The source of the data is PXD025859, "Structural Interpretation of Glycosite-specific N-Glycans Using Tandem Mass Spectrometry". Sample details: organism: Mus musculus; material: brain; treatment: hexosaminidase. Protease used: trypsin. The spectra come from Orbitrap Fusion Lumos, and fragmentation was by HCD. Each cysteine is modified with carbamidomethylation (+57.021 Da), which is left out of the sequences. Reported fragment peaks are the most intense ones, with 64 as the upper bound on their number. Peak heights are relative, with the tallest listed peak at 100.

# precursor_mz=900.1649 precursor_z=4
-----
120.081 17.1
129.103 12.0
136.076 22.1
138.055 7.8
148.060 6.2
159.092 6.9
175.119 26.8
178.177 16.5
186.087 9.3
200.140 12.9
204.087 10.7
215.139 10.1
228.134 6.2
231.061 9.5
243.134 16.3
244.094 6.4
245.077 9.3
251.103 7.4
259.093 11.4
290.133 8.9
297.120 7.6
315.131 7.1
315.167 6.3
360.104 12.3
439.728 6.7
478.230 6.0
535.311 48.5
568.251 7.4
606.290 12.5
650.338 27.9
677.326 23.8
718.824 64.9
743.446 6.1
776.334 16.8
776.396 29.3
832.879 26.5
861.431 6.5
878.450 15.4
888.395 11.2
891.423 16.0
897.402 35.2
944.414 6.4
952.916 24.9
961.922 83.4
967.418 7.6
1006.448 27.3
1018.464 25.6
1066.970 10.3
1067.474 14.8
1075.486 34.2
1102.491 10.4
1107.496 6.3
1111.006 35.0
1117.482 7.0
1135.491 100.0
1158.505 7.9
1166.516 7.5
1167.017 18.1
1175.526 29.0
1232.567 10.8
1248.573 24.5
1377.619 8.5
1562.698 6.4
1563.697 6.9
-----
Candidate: KADYQAVDDEIEANIEEIDANEEDIDDGFRR (99%)
Intensity explained: 89%; Bonds covered: 22 of 30; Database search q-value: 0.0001
Labelled peaks:
y1 +R 175.12
y4 +GFR 535.31
y5 +D 650.34
y7 +ID 878.45
y7++ 439.73
y12++ 718.82
y13++ +D 776.33
y14++ +I 832.88
y15++ +E 897.40
y16++ +E 961.92
y17++ +I 1018.46
y18++ +N 1075.49
y19++ +A 1111.01
y20++ +E 1175.53
b2 +KA 200.14
b3 +D 315.17
b4 +Y 478.23
b5 +Q 606.29
b6 +A 677.33
b7 +V 776.40
b8 +D 891.42
b9 +D 1006.45
b10 +E 1135.49
b10++ 568.25
b11 +I 1248.57
b12 +E 1377.62
b14 +AN 1562.70
y15-H2O++ 888.40
y16-H2O++ 952.92
y18-NH3++ 1066.97
y19-NH3++ 1102.49
y20-H2O++ 1166.52
y20-NH3++ 1167.02
b10-H2O 1117.48
a10 1107.50
AN internal 186.09
EI-CO internal 215.14
NI internal 228.13
DD internal 231.06
EI internal 243.13
NE internal 244.09
DE internal 245.08
EE internal 259.09
EAN-H2O internal 297.12
EAN internal 315.13
DDE internal 360.10
F immonium 120.08
Y immonium 136.08
y18-NH3++ isotope 1067.47
b14 isotope 1563.70